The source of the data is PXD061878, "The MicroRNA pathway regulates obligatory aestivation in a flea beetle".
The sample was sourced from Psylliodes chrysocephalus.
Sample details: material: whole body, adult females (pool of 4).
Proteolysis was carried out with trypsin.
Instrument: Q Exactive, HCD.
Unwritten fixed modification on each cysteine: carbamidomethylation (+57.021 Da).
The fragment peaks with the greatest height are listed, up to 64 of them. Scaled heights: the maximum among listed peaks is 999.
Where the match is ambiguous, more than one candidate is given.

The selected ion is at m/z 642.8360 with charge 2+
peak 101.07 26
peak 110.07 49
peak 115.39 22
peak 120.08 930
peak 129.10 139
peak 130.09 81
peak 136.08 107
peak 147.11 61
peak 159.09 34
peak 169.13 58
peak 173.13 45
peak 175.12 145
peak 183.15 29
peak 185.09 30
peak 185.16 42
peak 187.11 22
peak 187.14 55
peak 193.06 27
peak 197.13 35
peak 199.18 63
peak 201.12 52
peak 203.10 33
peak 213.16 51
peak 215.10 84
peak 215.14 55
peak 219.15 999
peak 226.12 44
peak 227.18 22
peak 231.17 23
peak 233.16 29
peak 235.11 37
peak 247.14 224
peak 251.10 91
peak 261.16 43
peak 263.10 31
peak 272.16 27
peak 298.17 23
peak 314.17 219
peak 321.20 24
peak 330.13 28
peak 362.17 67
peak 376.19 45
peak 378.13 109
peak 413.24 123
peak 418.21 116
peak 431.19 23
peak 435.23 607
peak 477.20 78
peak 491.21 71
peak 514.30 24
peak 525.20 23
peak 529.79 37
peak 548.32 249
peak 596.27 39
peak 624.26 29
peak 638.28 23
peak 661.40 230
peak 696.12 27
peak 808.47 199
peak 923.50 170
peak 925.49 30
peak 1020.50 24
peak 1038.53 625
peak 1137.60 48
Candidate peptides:
1. FVDDFLIPYR, 99%
PTMs: none
Explained intensity: 76%
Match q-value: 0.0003
Species: Psylliodes chrysocephalus
Explained peaks: 175.12 y1, 435.23 y3, 548.32 y4, 661.40 y5, 808.47 y6, 923.50 y7, 1038.53 y8, 1137.60 y9, 247.14 b2, 362.17 b3, 477.20 b4, 624.26 b5, 418.21 y3-NH3, 219.15 a2, 596.27 a5, 187.11 int. VD-CO, 199.18 int. LI-CO, 215.10 int. VD, 227.18 int. LI, 233.16 int. FL-CO, 235.11 int. DF-CO, 261.16 int. FL, 263.10 int. DF, 330.13 int. VDD, 376.19 int. DFL, 378.13 int. DDF, 491.21 int. DDFL, 120.08 imm(F), 136.08 imm(Y)